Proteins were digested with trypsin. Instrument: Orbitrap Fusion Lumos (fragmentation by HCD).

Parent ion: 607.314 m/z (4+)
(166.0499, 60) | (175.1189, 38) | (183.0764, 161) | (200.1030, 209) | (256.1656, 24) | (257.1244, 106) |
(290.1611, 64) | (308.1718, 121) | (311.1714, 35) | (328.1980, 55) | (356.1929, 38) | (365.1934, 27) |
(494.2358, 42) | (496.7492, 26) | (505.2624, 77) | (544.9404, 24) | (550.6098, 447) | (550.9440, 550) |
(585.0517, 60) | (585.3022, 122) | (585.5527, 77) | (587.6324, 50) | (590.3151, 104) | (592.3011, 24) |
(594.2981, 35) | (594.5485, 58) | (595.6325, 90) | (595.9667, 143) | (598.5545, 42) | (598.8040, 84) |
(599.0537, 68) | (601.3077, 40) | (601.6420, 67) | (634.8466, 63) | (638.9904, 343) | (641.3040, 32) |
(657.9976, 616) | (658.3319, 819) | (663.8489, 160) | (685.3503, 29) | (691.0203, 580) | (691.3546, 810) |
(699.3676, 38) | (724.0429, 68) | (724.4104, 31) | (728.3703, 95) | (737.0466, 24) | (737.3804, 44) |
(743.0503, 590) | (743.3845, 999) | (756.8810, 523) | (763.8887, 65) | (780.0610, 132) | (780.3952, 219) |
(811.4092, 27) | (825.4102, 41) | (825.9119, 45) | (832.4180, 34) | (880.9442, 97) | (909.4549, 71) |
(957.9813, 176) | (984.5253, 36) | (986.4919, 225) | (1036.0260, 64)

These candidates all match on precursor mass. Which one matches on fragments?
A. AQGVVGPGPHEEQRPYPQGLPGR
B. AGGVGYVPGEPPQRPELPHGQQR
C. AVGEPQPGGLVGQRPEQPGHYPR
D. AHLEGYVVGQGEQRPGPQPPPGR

Answer: A
b and y ion matches: 21 for A, 1 for B, 2 for C and 2 for D.

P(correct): 99%
Assignments:
| m/z | ion |
|---|---|
| 175.1189 | y1 |
| 724.4104 | y7 |
| 984.5253 | y9 |
| 634.8466 | y11(2+) |
| 699.3676 | y12(2+) |
| 763.8887 | y13(2+) |
| 832.4180 | y14(2+) |
| 880.9442 | y15(2+) |
| 587.6324 | y15(3+) |
| 909.4549 | y16(2+) |
| 957.9813 | y17(2+) |
| 638.9904 | y17(3+) |
| 986.4919 | y18(2+) |
| 657.9976 | y18(3+) |
| 1036.0260 | y19(2+) |
| 691.0203 | y19(3+) |
| 724.0429 | y20(3+) |
| 743.0503 | y21(3+) |
| 200.1030 | b2 |
| 257.1244 | b3 |
| 356.1929 | b4 |
| 183.0764 | b2-NH3 |
| 328.1980 | a4 |
| 256.1656 | internal GVV |
| 311.1714 | internal VGPG |
| 658.3319 | y18(3+) M+1 |
| 691.3546 | y19(3+) M+1 |
| 743.3845 | y21(3+) M+1 |